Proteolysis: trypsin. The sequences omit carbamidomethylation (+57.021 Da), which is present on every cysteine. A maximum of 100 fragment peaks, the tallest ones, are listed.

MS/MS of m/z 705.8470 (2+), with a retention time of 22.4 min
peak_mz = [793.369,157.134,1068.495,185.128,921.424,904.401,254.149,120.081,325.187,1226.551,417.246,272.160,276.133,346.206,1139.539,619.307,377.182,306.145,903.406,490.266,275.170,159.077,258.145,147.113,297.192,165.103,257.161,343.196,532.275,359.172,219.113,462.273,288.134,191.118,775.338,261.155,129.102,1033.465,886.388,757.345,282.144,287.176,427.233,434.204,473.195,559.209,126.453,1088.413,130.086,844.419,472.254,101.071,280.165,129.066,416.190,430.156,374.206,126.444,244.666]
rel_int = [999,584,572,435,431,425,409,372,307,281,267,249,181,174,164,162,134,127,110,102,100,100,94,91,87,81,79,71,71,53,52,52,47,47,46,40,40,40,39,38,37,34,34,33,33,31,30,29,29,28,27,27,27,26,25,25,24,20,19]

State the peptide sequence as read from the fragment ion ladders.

The neutral mass is 1409.679 Da for the 2+ precursor at m/z 705.8470.

y series read C-terminus first; origin at water plus a proton (19.018):
y1 147.113: +128.095 = K
y2 275.170: +128.057 = Q
y3 346.206: +71.036 = A
y4 417.246: +71.040 = A
y5 532.275: +115.029 = D
y6 619.307: +87.032 = S
y8 793.369: +174.062 = a mass that would fit S + S
y9 921.424: +128.055 = Q
y10 1068.495: +147.071 = F
y11 1139.539: +71.044 = A
Step from the last y ion to MH+: 271.15 = a gap, perhaps D + R

Stepping through the b ions from the N-terminus, beginning from a proton (1.007):
b2 185.128: +184.121 = a gap, perhaps A + L/I
b3 272.160: +87.032 = S
b4 343.196: +71.036 = A
b5 490.266: +147.070 = F

That gives {184.121}SAFQ{174.062}SDAAQK; these steps do not settle the rest.

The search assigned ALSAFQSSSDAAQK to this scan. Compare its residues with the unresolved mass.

- AL: calculated 184.121, observed 184.121
- SS: calculated 174.064, observed 174.062
Its calculated mass is 1409.679 Da, and the precursor gives 1409.679.

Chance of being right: 0.99
Assigned peaks:
101.071	Q immonium
120.081	F immonium
129.102	y1-18
130.086	y1-17
147.113	y1
157.134	a2
159.077	internal SA
185.128	b2
191.118	internal AF-28
219.113	internal AF
254.149	b3-18
257.161	y2-18
258.145	y2-17
272.160	b3
275.170	y2
276.133	internal FQ
288.134	internal SAF-18
306.145	internal SAF
325.187	b4-18
343.196	b4
346.206	y3
417.246	y4
434.204	internal SAFQ
462.273	a5
472.254	b5-18
490.266	b5
532.275	y5
619.307	y6
793.369	y8
903.406	y9-18
904.401	y9-17
921.424	y9
1068.495	y10
1139.539	y11
1226.551	y12